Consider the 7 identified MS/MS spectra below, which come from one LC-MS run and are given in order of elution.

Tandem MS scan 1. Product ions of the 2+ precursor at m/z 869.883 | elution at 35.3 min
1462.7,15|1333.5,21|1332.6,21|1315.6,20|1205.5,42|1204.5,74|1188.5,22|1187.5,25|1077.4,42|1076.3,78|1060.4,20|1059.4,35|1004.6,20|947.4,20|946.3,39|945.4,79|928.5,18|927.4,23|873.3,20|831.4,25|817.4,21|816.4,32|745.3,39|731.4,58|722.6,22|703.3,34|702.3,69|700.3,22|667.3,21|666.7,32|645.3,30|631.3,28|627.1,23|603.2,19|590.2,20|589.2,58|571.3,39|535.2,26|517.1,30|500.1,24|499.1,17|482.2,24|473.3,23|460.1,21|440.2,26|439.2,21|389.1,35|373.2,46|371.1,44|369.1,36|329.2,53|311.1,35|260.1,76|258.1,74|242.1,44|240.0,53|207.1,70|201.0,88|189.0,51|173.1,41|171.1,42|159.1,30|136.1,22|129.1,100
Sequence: AEMKELNEMQQEAST
Estimated confidence: secure, 99%
Ion assignments: 201.0 is b(2), 945.4 is b(8), 1076.3 is b(9), 1204.5 is b(10), 207.1 is y(2), 702.3 is b(6), 731.4 is b(12)^2+, 589.2 is b(5), 1205.5 is b(10) 13C, 1077.4 is b(9) 13C, 173.1 is a(2), 946.3 is b(8) 13C, 571.3 is b(5)-18, 1059.4 is b(9)-17, 703.3 is b(6) 13C, 816.4 is b(7), 645.3 is y(6)-18, 517.1 is y(5)-18, 535.2 is y(5), 1187.5 is b(10)-17, 473.3 is b(8)^2+, 927.4 is b(8)-18, 1188.5 is b(10)-17 13C, 1332.6 is b(11), 817.4 is b(7) 13C, 460.1 is b(4), 1333.5 is b(11) 13C, 1060.4 is b(9)-17 13C, 590.2 is b(5) 13C, 1315.6 is b(11)-17

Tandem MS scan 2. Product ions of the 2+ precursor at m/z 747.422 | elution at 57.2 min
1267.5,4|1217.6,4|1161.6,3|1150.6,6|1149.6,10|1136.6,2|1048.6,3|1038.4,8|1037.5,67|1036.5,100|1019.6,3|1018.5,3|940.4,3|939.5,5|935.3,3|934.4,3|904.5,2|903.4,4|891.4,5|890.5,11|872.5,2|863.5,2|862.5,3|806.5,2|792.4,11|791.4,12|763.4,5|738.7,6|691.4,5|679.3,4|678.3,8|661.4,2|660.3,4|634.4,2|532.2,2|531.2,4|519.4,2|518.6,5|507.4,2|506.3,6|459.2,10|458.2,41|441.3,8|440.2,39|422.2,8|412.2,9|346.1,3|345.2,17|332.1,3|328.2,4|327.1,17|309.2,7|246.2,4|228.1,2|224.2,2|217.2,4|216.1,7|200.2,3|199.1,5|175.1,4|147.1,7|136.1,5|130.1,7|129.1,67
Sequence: ESKIPFTGQFLVK
Estimated confidence: secure, 99%
Ion assignments: 1036.5 is y(9), 1037.5 is y(9) 13C, 129.1 is y(1)-18, 458.2 is b(4), 440.2 is b(4)-18, 345.2 is b(3), 327.1 is b(3)-18, 792.4 is y(7), 459.2 is b(4) 13C, 1149.6 is y(10), 147.1 is y(1), 1150.6 is y(10) 13C, 506.3 is y(4), 939.5 is y(8), 199.1 is b(2)-18, 691.4 is y(6), 246.2 is y(2), 1018.5 is y(9)-18, 940.4 is y(8) 13C, 634.4 is y(5), 228.1 is y(2)-18, 507.4 is y(4) 13C

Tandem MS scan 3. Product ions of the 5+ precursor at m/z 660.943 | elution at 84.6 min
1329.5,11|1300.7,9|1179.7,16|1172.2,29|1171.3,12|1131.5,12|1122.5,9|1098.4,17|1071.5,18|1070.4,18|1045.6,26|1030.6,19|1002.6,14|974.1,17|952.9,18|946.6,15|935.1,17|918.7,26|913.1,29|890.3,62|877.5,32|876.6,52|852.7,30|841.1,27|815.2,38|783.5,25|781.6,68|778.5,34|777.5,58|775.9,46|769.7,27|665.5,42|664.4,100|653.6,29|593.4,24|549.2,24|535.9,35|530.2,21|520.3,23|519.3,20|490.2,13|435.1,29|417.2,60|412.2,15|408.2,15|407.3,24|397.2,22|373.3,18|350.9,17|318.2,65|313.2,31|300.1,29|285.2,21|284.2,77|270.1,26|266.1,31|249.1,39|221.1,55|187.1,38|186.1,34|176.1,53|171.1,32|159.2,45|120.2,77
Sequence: FTSVIPTNVFGPHDNFNIDDGHVLPGLIHK
Estimated confidence: secure, 99%
Ion assignments: 664.4 is y(6), 284.2 is y(2), 120.2 is imm F, 781.6 is y(21)^3+, 318.2 is b(3)-18, 417.2 is b(4)-18, 777.5 is y(7), 221.1 is a(2), 876.6 is y(8), 665.5 is y(6) 13C, 249.1 is b(2), 535.9 is y(10)^2+, 778.5 is y(7) 13C, 877.5 is y(8) 13C, 266.1 is y(2)-18, 852.7 is y(23)^3+, 435.1 is b(4), 918.7 is y(25)^3+, 407.3 is a(4), 593.4 is y(11)^2+, 520.3 is a(5), 397.2 is y(3), 952.9 is y(17)^2+, 1098.4 is y(20)^2+, 1300.7 is y(12)

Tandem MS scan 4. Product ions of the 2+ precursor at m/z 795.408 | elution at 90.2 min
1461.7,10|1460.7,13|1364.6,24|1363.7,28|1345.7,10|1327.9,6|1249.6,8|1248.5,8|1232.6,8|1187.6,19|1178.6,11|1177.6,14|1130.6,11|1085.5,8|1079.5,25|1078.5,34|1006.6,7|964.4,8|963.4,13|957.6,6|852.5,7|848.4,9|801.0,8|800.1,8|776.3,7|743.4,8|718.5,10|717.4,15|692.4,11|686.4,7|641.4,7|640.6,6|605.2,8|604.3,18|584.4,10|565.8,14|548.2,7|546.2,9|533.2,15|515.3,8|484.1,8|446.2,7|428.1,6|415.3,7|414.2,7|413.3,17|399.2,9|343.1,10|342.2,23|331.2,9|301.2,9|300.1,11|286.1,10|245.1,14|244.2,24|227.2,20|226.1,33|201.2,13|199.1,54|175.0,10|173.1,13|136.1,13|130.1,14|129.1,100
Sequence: LLDAVDDMLASDIAK
Estimated confidence: secure, 99%
Ion assignments: 129.1 is y(1)-18, 199.1 is a(2), 1078.5 is y(10), 1363.7 is y(13), 1079.5 is y(10) 13C, 1364.6 is y(13) 13C, 342.2 is b(3), 227.2 is b(2), 604.3 is y(6), 413.3 is b(4), 717.4 is y(7), 533.2 is y(5), 1177.6 is y(11), 201.2 is y(2)-17, 963.4 is y(9), 1178.6 is y(11) 13C, 1345.7 is y(13)-18, 331.2 is y(3), 848.4 is y(8), 1248.5 is y(12), 964.4 is y(9) 13C, 1249.6 is y(12) 13C, 515.3 is y(5)-18, 605.2 is y(6) 13C, 446.2 is y(4), 428.1 is y(4)-18

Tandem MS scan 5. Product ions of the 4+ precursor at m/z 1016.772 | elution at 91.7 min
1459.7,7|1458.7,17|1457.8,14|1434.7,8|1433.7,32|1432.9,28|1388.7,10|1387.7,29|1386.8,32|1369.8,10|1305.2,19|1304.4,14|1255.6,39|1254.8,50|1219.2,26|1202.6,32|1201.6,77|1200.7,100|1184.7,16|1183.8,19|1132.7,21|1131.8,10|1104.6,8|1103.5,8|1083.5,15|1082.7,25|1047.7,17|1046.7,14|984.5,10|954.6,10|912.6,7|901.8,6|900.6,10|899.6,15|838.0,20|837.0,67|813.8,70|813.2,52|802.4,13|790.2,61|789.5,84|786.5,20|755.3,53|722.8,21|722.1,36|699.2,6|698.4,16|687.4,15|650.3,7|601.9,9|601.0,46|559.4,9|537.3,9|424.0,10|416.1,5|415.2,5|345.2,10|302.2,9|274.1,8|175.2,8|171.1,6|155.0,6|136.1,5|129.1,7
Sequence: ATGGHIITVEDHYREGGIGEAVCAAVAGEPGFIVQTLAVR
Estimated confidence: secure, 99%
Ion assignments: 1200.7 is y(11), 789.5 is b(23)^3+, 1201.6 is y(11) 13C, 837.0 is b(25)^3+, 755.3 is b(22)^3+, 813.2 is b(24)^3+, 1254.8 is b(25)^2+, 601.0 is y(11)^2+, 722.1 is b(21)^3+, 1386.8 is y(13), 1387.7 is y(13) 13C, 1432.9 is b(29)^2+, 1219.2 is b(24)^2+, 1082.7 is b(21)^2+, 786.5 is y(7), 1183.8 is b(23)^2+, 899.6 is y(8), 687.4 is y(6), 1304.4 is b(26)^2+, 1046.7 is y(9), 1457.8 is y(14), 900.6 is y(8) 13C, 424.0 is b(5), 1369.8 is y(13)-17, 345.2 is y(3), 537.3 is b(6), 559.4 is y(5), 274.1 is y(2), 1103.5 is y(10), 175.2 is y(1), 650.3 is b(7), 912.6 is b(28)^3+, 155.0 is b(2)-18, 136.1 is imm Y

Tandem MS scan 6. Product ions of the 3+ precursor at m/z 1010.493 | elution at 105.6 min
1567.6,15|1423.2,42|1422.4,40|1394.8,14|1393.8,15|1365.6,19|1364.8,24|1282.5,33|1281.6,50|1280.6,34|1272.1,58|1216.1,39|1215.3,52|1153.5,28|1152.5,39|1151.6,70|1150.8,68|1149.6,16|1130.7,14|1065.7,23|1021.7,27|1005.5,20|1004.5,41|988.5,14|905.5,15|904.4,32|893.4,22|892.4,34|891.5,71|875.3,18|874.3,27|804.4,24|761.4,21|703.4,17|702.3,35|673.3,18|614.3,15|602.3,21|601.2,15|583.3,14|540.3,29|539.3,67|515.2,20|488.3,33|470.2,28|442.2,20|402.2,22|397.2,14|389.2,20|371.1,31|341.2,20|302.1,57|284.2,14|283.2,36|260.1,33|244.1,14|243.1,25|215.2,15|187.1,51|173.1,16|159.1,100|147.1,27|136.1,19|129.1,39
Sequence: SVDGEIEGLNDSYKELEFLSMANVELK
Estimated confidence: secure, 99%
Ion assignments: 159.1 is a(2), 891.5 is y(8), 1151.6 is y(10), 1150.8 is y(20)^2+, 1272.1 is y(22)^2+ or b(23)^2+, 302.1 is b(3), 1215.3 is y(21)^2+, 187.1 is b(2), 1004.5 is y(9), 1422.4 is y(25)^2+, 1152.5 is y(10) 13C, 129.1 is y(1)-18, 1280.6 is y(11), 892.4 is y(8) 13C, 488.3 is y(4), 260.1 is y(2), 371.1 is y(3)-18, 470.2 is b(5)-18, 874.3 is y(8)-17, 147.1 is y(1), 243.1 is y(2)-17, 804.4 is y(7), 1364.8 is y(24)^2+, 1065.7 is y(18)^2+, 602.3 is y(5), 1005.5 is y(9) 13C, 341.2 is b(4)-18, 389.2 is y(3), 136.1 is imm Y, 673.3 is y(6), 601.2 is b(6), 1393.8 is y(12), 583.3 is b(6)-18, 1394.8 is y(12) 13C

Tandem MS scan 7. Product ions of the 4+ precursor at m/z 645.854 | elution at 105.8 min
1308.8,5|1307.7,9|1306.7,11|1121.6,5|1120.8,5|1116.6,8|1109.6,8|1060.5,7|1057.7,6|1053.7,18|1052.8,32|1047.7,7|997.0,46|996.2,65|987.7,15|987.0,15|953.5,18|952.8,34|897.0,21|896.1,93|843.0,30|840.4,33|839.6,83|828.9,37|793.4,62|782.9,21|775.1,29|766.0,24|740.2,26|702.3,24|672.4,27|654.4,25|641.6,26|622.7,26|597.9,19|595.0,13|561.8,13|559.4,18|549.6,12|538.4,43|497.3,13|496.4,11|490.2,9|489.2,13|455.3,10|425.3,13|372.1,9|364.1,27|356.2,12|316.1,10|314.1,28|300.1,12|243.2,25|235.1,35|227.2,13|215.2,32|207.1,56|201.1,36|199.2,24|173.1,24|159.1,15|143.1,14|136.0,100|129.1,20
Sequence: YAELLSIIEELGKEIRPTYAGSK
Estimated confidence: secure, 99%
Ion assignments: 136.0 is imm Y, 896.1 is y(16)^2+, 839.6 is y(15)^2+, 996.2 is y(18)^2+, 207.1 is a(2), 235.1 is b(2), 952.8 is y(17)^2+, 1052.8 is y(19)^2+, 775.1 is y(14)^2+, 364.1 is b(3), 641.6 is precursor-18^4+, 766.0 is y(14)-18^2+, 782.9 is y(21)^3+, 129.1 is y(1)-18, 597.9 is y(16)^3+, 1306.7 is y(12), 1307.7 is y(12) 13C

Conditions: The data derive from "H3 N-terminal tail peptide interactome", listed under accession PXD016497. Taxon: Xenopus laevis. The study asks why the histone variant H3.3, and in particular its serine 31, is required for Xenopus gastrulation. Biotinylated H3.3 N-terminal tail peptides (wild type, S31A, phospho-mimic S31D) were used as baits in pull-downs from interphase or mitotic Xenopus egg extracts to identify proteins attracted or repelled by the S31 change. Recorded for this sample: material: egg extract; extract: biotinylated H3.3 N-terminal tail peptide pull-down, streptavidin beads. Cleaved with trypsin. The instrument was Orbitrap Fusion, and the fragmentation method was HCD. Fragment m/z values are accurate only to about 0.5.